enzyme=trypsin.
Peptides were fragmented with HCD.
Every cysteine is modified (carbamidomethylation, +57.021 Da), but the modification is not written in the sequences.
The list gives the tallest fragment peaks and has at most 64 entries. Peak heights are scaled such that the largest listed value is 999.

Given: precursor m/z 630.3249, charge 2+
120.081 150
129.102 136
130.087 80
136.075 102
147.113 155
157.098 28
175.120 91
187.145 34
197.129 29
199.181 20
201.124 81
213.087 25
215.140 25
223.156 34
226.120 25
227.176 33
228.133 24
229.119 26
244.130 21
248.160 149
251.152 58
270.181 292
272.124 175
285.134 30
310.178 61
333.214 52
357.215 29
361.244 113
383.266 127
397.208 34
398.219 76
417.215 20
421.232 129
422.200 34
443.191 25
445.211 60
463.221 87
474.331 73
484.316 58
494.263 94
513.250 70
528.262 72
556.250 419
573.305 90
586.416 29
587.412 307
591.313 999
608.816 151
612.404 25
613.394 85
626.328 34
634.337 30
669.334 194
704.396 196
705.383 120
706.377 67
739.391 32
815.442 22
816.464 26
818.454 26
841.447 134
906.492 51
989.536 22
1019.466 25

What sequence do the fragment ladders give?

The precursor at m/z 630.3249 with charge 2+ has a neutral mass of 1258.635 Da.

y series (read from the C-terminus; start 19.018, water plus a proton):
y1 147.113: +128.095 = K
y2 310.178: +163.065 = Y
y3 397.208: +87.030 = S
y4 494.263: +97.055 = P
y5 591.313: +97.050 = P
y6 704.396: +113.083 = L/I
y7 841.447: +137.051 = H
End of the y ladder to MH+: 418.20 = a gap (residues unknown)

b ions in order from the N-terminus, measured from a proton (1.007):
b2 272.124: +271.117 = a gap that could be D + R
b4 556.250: +284.126 = a gap that could be F + H
b5 669.334: +113.084 = L/I

The complement of y 841.447 lies 147.08 from b 272.124: F

Together the steps give [271.117 Da]FHLPPSYK, with each open stretch written as its mass. Each L may be isoleucine.

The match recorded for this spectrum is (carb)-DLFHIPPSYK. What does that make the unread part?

- (carb)-DL: calculated 271.117, observed 271.117
Whole peptide: calculated 1258.635 Da, measured 1258.635.

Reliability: 0.99
Annotation: 147.11 = y1 | 310.18 = y2 | 397.21 = y3 | 494.26 = y4 | 591.31 = y5 | 704.40 = y6 | 841.45 = y7 | 421.23 = y7(2+) | 272.12 = b2 | 556.25 = b4 | 669.33 = b5 | 129.10 = y1-H2O | 130.09 = y1-NH3 | 573.31 = y5-H2O | 244.13 = a2 | 223.16 = int. HI-CO | 251.15 = int. HI | 285.13 = int. FH | 398.22 = int. LFH | 120.08 = immonium F | 136.08 = immonium Y